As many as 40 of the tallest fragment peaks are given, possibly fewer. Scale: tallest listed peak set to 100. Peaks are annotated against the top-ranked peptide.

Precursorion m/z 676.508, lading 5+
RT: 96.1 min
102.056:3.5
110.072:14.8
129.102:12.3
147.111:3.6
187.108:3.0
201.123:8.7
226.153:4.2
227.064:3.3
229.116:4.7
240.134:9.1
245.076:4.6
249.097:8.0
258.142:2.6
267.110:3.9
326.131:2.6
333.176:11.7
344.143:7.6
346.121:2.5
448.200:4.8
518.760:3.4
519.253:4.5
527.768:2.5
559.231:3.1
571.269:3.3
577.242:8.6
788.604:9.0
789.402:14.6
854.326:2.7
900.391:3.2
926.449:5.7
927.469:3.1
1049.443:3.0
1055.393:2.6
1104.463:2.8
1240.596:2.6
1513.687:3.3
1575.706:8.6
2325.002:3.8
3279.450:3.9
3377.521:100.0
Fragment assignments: 102.056 (immonium E), 110.072 (immonium H), 129.102 (y1-H2O), 147.111 (y1), 201.123 (a2), 226.153 (int KP), 227.064 (int ED-H2O), 229.116 (b2), 245.076 (int ED), 249.097 (int EH-H2O), 258.142 (y2-H2O), 267.110 (int EH), 326.131 (b3-H2O), 333.176 (y3), 344.143 (b3), 346.121 (int TED), 448.200 (y4), 518.760 (y9-H2O^2+), 519.253 (y9-NH3^2+), 527.768 (y9^2+), 559.231 (y5-H2O), 571.269 (int PKTED), 577.242 (y5), 789.402 (y7), 926.449 (y8), 1240.596 (y11), 1513.687 (y14), 1575.706 (y28^2+), 2325.002 (b21), 3279.450 (y29)
Candidate sequences:
- VEDVEKPKTEDAEEHETGDADQHLVEDGEK 0.90
Elemental formula: C139H216N38O60
Monoisotopic mass: 3377.5019 Da
Share of listed intensity explained: 55%
Cleavages seen: 12 of 29
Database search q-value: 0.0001
Order taken from the database: V4-E16, T17-D19, A20-D21, L24-V25, G28-E29

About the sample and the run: Experimental condition: organism: Physcomitrella patens. For digestion, trypsin was used. Mass spectrometer used: TripleTOF 5600.